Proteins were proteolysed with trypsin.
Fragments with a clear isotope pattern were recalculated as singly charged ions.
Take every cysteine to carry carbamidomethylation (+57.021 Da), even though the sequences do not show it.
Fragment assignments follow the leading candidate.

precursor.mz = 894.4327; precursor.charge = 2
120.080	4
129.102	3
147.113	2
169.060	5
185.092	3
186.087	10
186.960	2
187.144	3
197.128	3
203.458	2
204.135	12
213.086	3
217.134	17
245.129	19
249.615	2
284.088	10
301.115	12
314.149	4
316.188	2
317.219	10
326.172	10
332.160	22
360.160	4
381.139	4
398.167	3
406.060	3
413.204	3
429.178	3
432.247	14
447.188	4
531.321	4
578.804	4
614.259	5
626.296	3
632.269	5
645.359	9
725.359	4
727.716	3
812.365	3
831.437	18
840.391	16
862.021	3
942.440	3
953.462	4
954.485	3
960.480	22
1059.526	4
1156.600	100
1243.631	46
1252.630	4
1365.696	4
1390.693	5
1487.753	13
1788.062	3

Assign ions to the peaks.
imm(F) 120.08
y1-H2O 129.10
y1 147.11
b2-NH3 169.06
internal-SP 185.09
b2 186.09
internal-PV 197.13
y2 204.14
internal-DP 213.09
internal-PF-CO 217.13
internal-PF 245.13
b3-NH3 284.09
b3 301.12
internal-PFS-H2O 314.15
y3 317.22
internal-PVE 326.17
internal-PFS 332.16
b4-NH3 381.14
b4 398.17
internal-SPVE 413.20
y4 432.25
internal-DPFS 447.19
y10 2+ 578.80
b6-H2O 614.26
internal-PVEWN 626.30
b6 632.27
y6 645.36
internal-PVEWNV 725.36
y7 831.44
y8 960.48
y10 1156.60
y11 1243.63
y12 1390.69
y13 1487.75

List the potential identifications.
GQDPFSPVEWNVDLGK
Match confidence: 99%
Other possibilities: n/a